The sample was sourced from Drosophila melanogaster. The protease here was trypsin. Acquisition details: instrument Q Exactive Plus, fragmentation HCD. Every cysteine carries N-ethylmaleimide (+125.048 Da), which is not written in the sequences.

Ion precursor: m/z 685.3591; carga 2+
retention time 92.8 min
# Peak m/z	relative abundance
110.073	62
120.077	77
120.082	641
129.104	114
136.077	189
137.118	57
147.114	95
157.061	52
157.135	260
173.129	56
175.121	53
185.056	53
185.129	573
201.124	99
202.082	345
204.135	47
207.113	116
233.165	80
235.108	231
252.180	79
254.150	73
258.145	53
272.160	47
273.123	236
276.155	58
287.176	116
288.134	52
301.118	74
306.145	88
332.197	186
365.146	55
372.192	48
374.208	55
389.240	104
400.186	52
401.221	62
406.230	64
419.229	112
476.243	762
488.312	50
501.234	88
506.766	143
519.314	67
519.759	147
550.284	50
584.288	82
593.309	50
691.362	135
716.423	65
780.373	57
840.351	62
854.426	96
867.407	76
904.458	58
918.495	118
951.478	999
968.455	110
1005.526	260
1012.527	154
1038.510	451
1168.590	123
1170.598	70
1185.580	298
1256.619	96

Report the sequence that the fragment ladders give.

Precursor neutral mass is 1368.704 Da (m/z 685.3591, charge state 2+).

y series, C-terminal end first, starting from the mass of water plus a proton (19.018):
y1 147.114: +128.096 = K
y ion 406.230: +259.116 = a gap consistent with K + M, or M + Q
y ion 519.314: +113.084 = L/I
y ion 691.362: +172.048 = a gap consistent with D + G
y ion 854.426: +163.064 = Y
y ion 951.478: +97.052 = P
y ion 1038.510: +87.032 = S
y ion 1185.580: +147.070 = F
y ion 1256.619: +71.039 = A
Remaining mass between the last y ion and MH+: 113.09 = L/I

b series, N-terminal end first, starting from the mass of a proton (1.007):
b2 185.129: +184.122 = a gap consistent with A + L/I
b3 332.197: +147.068 = F
b4 419.229: +87.032 = S

The steps fix LAFSPY(172.048 Da)L(259.116 Da)K, where a mass stands for residues that they leave open. Mass does not tell L from I, so L stands for either.

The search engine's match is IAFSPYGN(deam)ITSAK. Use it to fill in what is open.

172.048 Da is GN(deam), whose residues add up to 172.048.
259.116 Da is TSA, whose residues add up to 259.117.
Total: 1368.693 Da calculated, 1368.704 Da from the precursor.

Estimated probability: 0.90
Interpreted peaks: immonium F (120.082); y1-H2O (129.104); immonium Y (136.077); y1 (147.114); a2 (157.135); b2 (185.129); y2-NH3 (201.124); internal-FS-CO (207.113); internal-FS (235.108); internal-AFS-H2O (288.134); internal-AFS (306.145); b3 (332.197); b4-H2O (401.221); y4 (406.230); b4 (419.229); y9++ (476.243); y5 (519.314); y10++ (519.759); y11-H2O++ (584.288); y7 (691.362); y8 (854.426); y9 (951.478); y10 (1038.510); y11 (1185.580); y12 (1256.619)